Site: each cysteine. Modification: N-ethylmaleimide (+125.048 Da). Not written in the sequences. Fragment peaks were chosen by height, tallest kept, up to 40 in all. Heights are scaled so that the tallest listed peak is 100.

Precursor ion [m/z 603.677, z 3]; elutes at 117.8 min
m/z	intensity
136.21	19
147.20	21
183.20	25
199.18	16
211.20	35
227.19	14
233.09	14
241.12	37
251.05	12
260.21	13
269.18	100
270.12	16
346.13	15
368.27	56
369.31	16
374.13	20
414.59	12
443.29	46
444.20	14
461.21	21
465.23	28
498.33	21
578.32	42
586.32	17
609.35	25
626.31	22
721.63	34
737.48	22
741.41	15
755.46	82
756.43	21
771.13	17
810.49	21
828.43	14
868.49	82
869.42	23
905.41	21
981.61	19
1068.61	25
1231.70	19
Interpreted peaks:
- y1 +K, 147.20
- y2 +L, 260.21
- y3^2 +H, 199.18
- y4 +T, 498.33
- y5 +Q, 626.31
- y6 +E, 755.46
- y7 +L, 868.49
- y8 +L, 981.61
- y9 +S, 1068.61
- y10 +Y, 1231.70
- y12^2 +PL, 721.63
- y13^2 +V, 771.13
- b2 +[Delta:H(2)C(2)]-IE, 269.18
- b3 +V, 368.27
- b4 +P, 465.23
- b5 +L, 578.32
- b6 +Y, 741.41
- b7 +S, 828.43
- b7^2, 414.59
- y5-NH3, 609.35
- y6-H2O, 737.48
- b7-H2O, 810.49
- a2, 241.12
- imm(Y), 136.21
- b3 isotope, 369.31
- y6 isotope, 756.43
- y7 isotope, 869.42
Proposed peptide: [Delta:H(2)C(2)]-IEVPLYSLLEQTHLK
P(correct): 90%
Lower-ranked matches: nothing close
Modifications: an acetaldehyde adduct on the N-terminus | Monoisotopic mass: 1808.0084 Da | Cleavages seen: 13 of 14 | Protein's organism: Homo sapiens | Neutral mass: 1808.009 Da

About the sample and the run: Organisms in this study: Homo sapiens and Mus musculus. Protease for the digest: trypsin. Note that the data were acquired on Orbitrap Fusion Lumos with HCD fragmentation. Expect fragment mass errors of up to 0.5 m/z.